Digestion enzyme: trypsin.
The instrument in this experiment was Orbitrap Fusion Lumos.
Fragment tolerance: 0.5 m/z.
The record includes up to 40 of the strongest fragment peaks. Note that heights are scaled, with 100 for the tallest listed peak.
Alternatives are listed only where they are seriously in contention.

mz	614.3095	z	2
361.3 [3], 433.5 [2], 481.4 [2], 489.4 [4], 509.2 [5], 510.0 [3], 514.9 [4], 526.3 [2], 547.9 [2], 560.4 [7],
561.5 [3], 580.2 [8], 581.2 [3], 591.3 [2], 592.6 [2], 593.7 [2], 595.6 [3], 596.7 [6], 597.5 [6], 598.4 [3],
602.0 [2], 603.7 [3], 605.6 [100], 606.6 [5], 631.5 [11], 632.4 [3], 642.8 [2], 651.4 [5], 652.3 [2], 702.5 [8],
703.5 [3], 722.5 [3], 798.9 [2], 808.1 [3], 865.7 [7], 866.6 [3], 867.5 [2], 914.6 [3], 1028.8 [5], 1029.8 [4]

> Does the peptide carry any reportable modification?
No, none to report.

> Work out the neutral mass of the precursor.
Take the m/z, subtract 1.00728, multiply what remains by 2, and you get 1226.604 Da.

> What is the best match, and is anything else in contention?
QAYYAAAQSVR (0.99)

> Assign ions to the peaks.
361.3,y3
489.4,y4
560.4,y5
631.5,y6
702.5,y7
865.7,y8
1028.8,y9
514.9,y9^2+
526.3,b4
867.5,b8
580.2,b5-NH3
651.4,b6-NH3
722.5,b7-NH3
605.6,prec-H2O^2+
561.5,y5 M+1
581.2,b5-NH3 M+1
632.4,y6 M+1
652.3,b6-NH3 M+1
703.5,y7 M+1
866.6,y8 M+1
1029.8,y9 M+1

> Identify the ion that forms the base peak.
The peak at m/z 605.6 comes from prec-H2O^2+, that is, the whole peptide after loss of water.

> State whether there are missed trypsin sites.
None were missed.

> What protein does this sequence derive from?
Alpha-1,4 glucan phosphorylase (PHS1, D8SZZ5), residues 40 to 50.

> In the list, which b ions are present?
b4 and b8.